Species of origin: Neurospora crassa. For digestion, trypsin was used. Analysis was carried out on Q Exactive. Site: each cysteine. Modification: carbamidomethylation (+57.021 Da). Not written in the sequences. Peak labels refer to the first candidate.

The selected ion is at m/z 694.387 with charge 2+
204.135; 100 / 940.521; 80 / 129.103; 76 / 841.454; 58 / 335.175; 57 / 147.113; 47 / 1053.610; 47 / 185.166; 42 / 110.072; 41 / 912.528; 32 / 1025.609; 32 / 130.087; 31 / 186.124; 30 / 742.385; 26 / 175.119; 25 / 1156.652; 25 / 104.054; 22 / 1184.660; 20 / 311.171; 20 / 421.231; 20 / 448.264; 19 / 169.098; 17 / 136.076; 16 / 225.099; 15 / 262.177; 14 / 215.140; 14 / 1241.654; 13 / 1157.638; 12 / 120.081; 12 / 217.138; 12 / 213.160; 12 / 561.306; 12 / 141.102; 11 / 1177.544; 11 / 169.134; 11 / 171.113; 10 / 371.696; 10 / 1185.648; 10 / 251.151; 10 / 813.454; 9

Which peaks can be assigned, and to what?
147.113: y1 | 204.135: y2 | 335.175: y3 | 448.264: y4 | 742.385: b7 | 371.696: b7^2 | 841.454: b8 | 421.231: b8^2 | 940.521: b9 | 1053.610: b10 | 129.103: y1-18 | 130.087: y1-17 | 186.124: y2-18 | 311.171: b3-18 | 813.454: a8 | 912.528: a9 | 1025.609: a10 | 171.113: int(AV) | 185.166: int(VL-28) | 213.160: int(VL) | 104.054: imm. M

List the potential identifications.
QSLRGEAVVLMGK (0.99)

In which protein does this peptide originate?
Large ribosomal subunit protein uL10 (p0, Q96TJ5), residues 43 to 55.

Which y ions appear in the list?
y1, y2, y3 and y4.

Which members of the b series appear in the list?
b7, b8, b9 and b10.